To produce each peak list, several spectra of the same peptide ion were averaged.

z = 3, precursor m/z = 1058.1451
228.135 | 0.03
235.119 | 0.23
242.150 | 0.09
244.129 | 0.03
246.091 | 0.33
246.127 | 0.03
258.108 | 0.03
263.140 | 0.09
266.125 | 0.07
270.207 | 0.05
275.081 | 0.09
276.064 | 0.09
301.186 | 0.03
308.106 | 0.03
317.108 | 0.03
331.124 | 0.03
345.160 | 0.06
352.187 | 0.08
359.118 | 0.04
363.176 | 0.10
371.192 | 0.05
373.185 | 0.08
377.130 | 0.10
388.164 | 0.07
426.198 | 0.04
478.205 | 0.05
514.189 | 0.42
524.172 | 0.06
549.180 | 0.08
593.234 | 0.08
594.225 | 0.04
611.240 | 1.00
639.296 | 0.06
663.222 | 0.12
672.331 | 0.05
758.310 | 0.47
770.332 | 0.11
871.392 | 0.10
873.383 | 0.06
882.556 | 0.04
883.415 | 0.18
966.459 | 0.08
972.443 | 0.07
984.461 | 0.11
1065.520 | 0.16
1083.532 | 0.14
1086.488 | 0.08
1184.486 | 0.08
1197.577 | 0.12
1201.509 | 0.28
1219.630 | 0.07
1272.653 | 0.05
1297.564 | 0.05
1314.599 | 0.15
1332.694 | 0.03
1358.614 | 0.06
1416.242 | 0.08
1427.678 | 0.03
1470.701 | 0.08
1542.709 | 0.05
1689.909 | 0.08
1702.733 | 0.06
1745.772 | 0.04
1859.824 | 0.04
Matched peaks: 377.130 [y3 +QDD] | 514.189 [y4 +H] | 611.240 [y5 +P] | 758.310 [y6 +F] | 871.392 [y7 +L] | 972.443 [y8 +T] | 1086.488 [y9 +N] | 1201.509 [y10 +D] | 1314.599 [y11 +I] | 1427.678 [y12 +L] | 1542.709 [y13 +D] | 1702.733 [y14 +C(+57.02)] | 242.150 [b2 +IQ] | 371.192 [b3 +E] | 639.296 [b5 +MH] | 770.332 [b6 +M] | 883.415 [b7 +L] | 984.461 [b8 +T] | 1083.532 [b9 +V] | 1197.577 [b10 +N] | 1470.701 [b12 +C(+57.02)L] | 873.383 [b14++ +C(+57.02)D] | 359.118 [y3-H2O] | 593.234 [y5-H2O] | 1184.486 [y10-NH3] | 1297.564 [y11-NH3] | 966.459 [b8-H2O] | 1065.520 [b9-H2O] | 235.119 [int PH] | 258.108 [int QE] | 266.125 [int HQ] | 275.081 [int NC(+57.02)] | 276.064 [int C(+57.02)D] | 331.124 [int DNT] | 363.176 [int PHQ] | 388.164 [int NC(+57.02)L] | 478.205 [int PHQD] | 549.180 [int C(+57.02)LC(+57.02)D]
Shortlist:
* IQEMHMLTVNC(+57.02)LC(+57.02)DLIDNTLFPHQDD	almost certain
Modifications: carbamidomethylation on C11 and carbamidomethylation on C13; Molecular formula: C134H210N36O45S4; Calculated monoisotopic mass: 3171.4134 Da; Share of listed intensity explained: 75%; Bonds covered: 20 of 25; Protein: DnaA initiator-associating protein DiaA (diaA, P66817); Protein positions: 171-196

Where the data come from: Taxonomy: Escherichia coli. The fragmentation method was HCD.